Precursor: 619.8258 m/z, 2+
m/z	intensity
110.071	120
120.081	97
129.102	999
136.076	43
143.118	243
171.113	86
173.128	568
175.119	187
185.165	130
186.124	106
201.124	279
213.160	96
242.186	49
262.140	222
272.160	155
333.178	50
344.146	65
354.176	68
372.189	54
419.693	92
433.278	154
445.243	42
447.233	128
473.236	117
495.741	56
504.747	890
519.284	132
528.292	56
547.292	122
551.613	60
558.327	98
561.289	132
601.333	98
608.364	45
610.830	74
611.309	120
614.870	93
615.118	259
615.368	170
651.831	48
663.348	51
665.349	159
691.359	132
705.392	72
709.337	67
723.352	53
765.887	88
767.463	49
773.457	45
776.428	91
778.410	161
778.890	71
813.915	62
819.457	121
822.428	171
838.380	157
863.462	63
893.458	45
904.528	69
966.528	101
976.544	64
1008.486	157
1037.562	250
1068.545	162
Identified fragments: y9 at 1068.545, b2 at 171.113, b4 at 372.189, b5 at 528.292, b6 at 665.349, b6^2+ at 333.178, b8 at 893.458, b8^2+ at 447.233, b9 at 1008.486, b9^2+ at 504.747, b10^2+ at 561.289, y2-H2O at 213.160, b4-H2O at 354.176, b9-H2O^2+ at 495.741, a2 at 143.118, precursor-NH3^2+ at 611.309, internal-IDD at 344.146, H immonium at 110.071
Plausible peptides: {"AVSNRHIDDLV": "near certain"}
Theoretical neutral mass: 1237.6415 Da; Mass error: -3.6 ppm; Share of listed intensity explained: 30%; Organism: Akkermansia muciniphila; Measured neutral mass: 1237.637 Da

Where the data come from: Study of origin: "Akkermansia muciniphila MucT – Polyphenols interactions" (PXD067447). The biological material was derived from Akkermansia muciniphila ATCC BAA-835. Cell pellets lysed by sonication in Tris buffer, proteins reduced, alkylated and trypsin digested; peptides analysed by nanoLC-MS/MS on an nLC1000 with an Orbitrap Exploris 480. Recorded for this sample: strain: MucT (ATCC BAA-835); material: cells; medium: basal medium; treatment: vehicle control; time: 21 h. Proteins were subjected to digestion with trypsin. Fragment spectra were generated by HCD and measured on Orbitrap Exploris 480.